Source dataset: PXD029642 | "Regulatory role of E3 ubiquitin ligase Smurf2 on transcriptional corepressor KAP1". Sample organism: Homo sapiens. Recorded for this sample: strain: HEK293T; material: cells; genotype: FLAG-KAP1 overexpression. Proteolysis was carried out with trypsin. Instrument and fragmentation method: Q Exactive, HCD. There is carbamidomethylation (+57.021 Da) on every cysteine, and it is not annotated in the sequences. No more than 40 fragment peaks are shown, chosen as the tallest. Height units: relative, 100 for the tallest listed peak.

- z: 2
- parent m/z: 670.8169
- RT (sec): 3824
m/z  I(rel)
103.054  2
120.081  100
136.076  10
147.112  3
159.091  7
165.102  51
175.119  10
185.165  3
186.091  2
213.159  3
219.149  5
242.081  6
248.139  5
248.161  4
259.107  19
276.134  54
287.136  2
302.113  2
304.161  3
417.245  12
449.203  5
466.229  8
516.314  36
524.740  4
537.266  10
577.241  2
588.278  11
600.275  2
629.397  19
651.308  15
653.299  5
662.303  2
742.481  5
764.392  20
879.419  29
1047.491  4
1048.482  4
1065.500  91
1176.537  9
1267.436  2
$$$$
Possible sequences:
  FQWDLNAW(diox)TK	90%
Mods: dioxidation on W8
Formula: C63H85N15O18
Calculated monoisotopic mass: 1339.6197 Da
Intensity explained: 70%
Bond coverage: 8 of 9
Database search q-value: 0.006
Protein: Transcription intermediary factor 1-beta (TRIM28, Q13263)
Position in protein: 391-400
Organism: Homo sapiens
Order taken from the database: F1-Q2
Ion assignments: 147.112 is y1, 248.161 is y2, 466.229 is y3, 537.266 is y4, 651.308 is y5, 764.392 is y6, 879.419 is y7, 1065.500 is y8, 276.134 is b2, 577.241 is b4, 449.203 is y3-NH3, 1047.491 is y8-H2O, 1048.482 is y8-NH3, 524.740 is y8-NH3 2+, 1176.537 is y9-NH3, 588.278 is y9-H2O 2+, 259.107 is b2-NH3, 248.139 is a2, 662.303 is precursor-NH3 2+, 302.113 is int WD, 120.081 is immonium F, 159.091 is immonium W